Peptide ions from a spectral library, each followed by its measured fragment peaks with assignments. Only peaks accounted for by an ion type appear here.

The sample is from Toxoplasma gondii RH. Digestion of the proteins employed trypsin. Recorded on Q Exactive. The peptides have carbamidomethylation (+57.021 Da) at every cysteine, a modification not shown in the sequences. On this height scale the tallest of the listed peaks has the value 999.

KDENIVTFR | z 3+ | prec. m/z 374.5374
84.081 429 K-NH3 immonium
86.097 999 L/I immonium
120.081 185 F immonium
158.093 133 y(1)-NH3
175.119 516 y(1)
221.128 214 int(TF-CO)
244.130 46 b(2)
249.125 54 int(TF)
305.162 86 y(2)-NH3
322.189 140 y(2)
423.236 938 y(3)
470.188 300 b(4)-NH3
487.216 157 b(4)
504.293 40 y(4)-H2O
522.305 269 y(4)
572.302 126 a(5)
583.269 118 b(5)-NH3
600.298 184 b(5)
Certainty: almost certain, 99%

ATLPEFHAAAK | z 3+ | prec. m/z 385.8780
84.044 96 E-H2O immonium
84.081 514 K-NH3 immonium
86.097 999 L/I immonium
102.055 26 E immonium
110.072 140 H immonium
120.081 378 F immonium
129.102 557 y(1)-H2O
130.087 164 y(1)-NH3
145.098 159 y(3)++
147.113 245 y(1)
155.082 63 b(2)-H2O
173.092 62 b(2)
199.108 147 int(PE-CO)
200.140 26 y(2)-H2O
201.124 33 y(2)-NH3
218.150 98 y(2)
227.103 102 int(PE)
285.136 30 int(FH)
289.187 33 y(3)
360.225 98 y(4)
435.729 108 y(8)++
644.349 97 y(6)
773.392 77 y(7)
870.446 32 y(8)
Certainty: almost certain, 99%

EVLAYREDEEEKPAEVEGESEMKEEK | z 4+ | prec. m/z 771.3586
229.119 906 b(2)
258.145 485 y(2)-H2O
298.140 898 int(PAE)
324.194 370 b(3)-H2O
387.187 513 y(3)-H2O
397.211 498 int(PAEV)
405.197 185 y(3)
440.708 295 y(7)++
533.294 476 y(4)
533.742 232 y(9)++
664.333 603 y(5)
787.362 224 y(14)-H2O++
793.374 351 y(6)
796.369 721 y(14)++
880.410 999 y(7)
914.414 466 y(23)+++
936.433 211 b(24)+++
952.112 501 y(24)+++
958.463 339 b(8)-H2O
976.470 261 b(8)
1009.455 269 y(8)
1066.473 991 y(9)
1087.502 308 b(9)-H2O
1105.507 224 b(9)
1177.496 274 y(10)-H2O
1195.521 661 y(10)
1216.540 481 b(10)-H2O
1234.552 339 b(10)
1294.599 385 y(11)
1345.603 783 b(11)-H2O
1363.607 828 b(11)
1473.675 208 b(12)-H2O
1491.695 246 b(12)
1591.707 314 y(14)
Certainty: almost certain, 99%